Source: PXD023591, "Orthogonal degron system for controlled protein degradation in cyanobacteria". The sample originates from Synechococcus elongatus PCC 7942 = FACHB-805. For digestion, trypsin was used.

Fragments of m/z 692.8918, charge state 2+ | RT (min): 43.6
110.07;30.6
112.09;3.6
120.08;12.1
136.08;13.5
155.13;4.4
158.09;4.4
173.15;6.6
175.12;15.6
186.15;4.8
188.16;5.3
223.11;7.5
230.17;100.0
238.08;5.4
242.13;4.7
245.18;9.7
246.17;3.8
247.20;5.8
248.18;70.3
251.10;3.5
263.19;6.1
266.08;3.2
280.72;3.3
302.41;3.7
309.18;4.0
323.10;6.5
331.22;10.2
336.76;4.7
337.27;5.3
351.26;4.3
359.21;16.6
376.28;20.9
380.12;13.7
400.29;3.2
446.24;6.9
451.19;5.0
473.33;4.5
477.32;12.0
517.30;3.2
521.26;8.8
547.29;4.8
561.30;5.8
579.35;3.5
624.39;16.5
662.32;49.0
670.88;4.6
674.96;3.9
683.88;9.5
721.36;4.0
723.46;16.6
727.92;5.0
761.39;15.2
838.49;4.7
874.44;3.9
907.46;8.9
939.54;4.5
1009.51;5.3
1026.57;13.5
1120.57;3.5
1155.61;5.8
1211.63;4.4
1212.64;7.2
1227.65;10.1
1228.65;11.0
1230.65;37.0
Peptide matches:
#1 [TMT6plex]-ESTDVFTK[TMT6plex] (firm, 99%)
Molecular formula: C56[13C]8H103N11[15N]2O20; Cleavages seen: 7 of 7; Measured neutral mass: 1383.769 Da; Order not fixed by the main ion series: none
Annotated peaks:
  230.17 tag ion
  662.32 b4
  376.28 y1
  359.21 b1
  723.46 y4
  624.39 y3
  761.39 b5
  1026.57 y7
  120.08 F immonium
  477.32 y2
  331.22 a1
  683.88 precursor-H2O^2
  446.24 b2
  1009.51 b7
  547.29 b3
  838.49 y5
  939.54 y6